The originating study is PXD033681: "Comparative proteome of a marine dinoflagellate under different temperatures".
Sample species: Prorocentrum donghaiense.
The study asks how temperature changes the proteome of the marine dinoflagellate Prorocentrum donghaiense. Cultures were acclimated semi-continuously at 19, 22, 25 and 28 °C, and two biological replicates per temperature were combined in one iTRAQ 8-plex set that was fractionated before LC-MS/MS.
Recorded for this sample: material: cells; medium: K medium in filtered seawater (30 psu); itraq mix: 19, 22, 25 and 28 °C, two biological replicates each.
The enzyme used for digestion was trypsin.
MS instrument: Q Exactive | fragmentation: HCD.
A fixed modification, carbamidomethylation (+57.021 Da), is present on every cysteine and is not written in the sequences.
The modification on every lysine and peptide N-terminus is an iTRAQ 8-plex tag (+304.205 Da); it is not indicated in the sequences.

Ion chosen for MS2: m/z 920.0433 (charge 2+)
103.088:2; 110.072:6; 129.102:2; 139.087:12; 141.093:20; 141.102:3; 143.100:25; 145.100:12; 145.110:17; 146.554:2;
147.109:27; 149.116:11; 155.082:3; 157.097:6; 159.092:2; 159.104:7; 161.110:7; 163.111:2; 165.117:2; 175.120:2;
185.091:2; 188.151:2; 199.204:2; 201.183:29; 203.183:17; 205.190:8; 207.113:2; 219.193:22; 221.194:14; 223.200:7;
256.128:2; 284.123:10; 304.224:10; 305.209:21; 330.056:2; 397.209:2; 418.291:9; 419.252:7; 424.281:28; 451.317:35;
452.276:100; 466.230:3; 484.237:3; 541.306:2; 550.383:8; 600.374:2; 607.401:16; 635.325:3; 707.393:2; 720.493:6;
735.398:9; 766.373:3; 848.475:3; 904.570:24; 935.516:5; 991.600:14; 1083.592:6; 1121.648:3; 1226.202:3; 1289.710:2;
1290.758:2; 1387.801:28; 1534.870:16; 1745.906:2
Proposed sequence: FPGEISPSLGVK
Certainty: about even, 55%
Alternatives: FPGELSPSLGVK [about even, 40%]
Peak labels for the leading candidate:
mz,ion
129.10,int(GV-CO)
155.08,int(PG)
157.10,int(GV)
185.09,int(SP)
284.12,int(PGE)
305.21,whole tag
424.28,a1+
451.32,y1+
452.28,b1+
484.24,int(PGEIS)
550.38,y2+
607.40,y3+
720.49,y4+
735.40,b4+
848.48,b5+
904.57,y6+
935.52,b6+
991.60,y7+
1289.71,b10+
1290.76,y10+
1387.80,y11+